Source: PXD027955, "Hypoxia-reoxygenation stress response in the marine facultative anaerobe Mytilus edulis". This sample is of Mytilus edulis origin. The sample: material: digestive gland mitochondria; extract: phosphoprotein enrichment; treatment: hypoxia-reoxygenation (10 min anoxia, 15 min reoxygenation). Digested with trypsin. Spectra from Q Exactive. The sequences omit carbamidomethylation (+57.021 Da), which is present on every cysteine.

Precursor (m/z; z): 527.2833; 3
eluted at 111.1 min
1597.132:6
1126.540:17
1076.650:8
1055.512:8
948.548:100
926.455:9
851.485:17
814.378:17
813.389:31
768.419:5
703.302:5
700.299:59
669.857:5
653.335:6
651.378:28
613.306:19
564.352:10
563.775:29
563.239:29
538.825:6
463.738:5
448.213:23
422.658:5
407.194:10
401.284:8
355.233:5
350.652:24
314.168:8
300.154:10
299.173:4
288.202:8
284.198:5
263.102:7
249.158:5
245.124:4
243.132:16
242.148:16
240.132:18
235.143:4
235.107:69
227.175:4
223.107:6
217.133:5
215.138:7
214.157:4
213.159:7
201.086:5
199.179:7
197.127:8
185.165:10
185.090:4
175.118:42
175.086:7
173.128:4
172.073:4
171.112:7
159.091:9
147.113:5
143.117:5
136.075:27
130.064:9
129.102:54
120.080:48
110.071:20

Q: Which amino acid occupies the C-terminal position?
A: It is arginine (R).

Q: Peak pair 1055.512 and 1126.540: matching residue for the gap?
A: With a residue mass of 71.037, alanine (A) matches the gap of 71.028.

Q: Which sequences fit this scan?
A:
* AGILVAEILHDASDR, 0.99

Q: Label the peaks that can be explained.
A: {"110.071": "imm H", "175.118": "y(1)", "214.157": "a(3)", "242.148": "b(3)", "300.154": "int(VAE)", "314.168": "int(AEI)", "350.652": "y(6)^2", "355.233": "b(4)", "407.194": "y(7)^2", "448.213": "y(4)", "463.738": "y(8)^2", "563.239": "y(5)", "563.775": "y(10)^2", "613.306": "y(11)^2", "669.857": "y(12)^2", "700.299": "y(6)", "813.389": "y(7)", "926.455": "y(8)", "1055.512": "y(9)", "1126.540": "y(10)"}

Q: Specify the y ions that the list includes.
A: y1, y4, y5, y6, y7, y8, y9, y10, y11 and y12.

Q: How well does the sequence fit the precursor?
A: From the calculated m/z, 527.2861, an error of -5.4 ppm follows.

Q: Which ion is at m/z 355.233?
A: The peak at m/z 355.233 belongs to b(4), i.e. the first 4 residues (AGIL), charge 1+.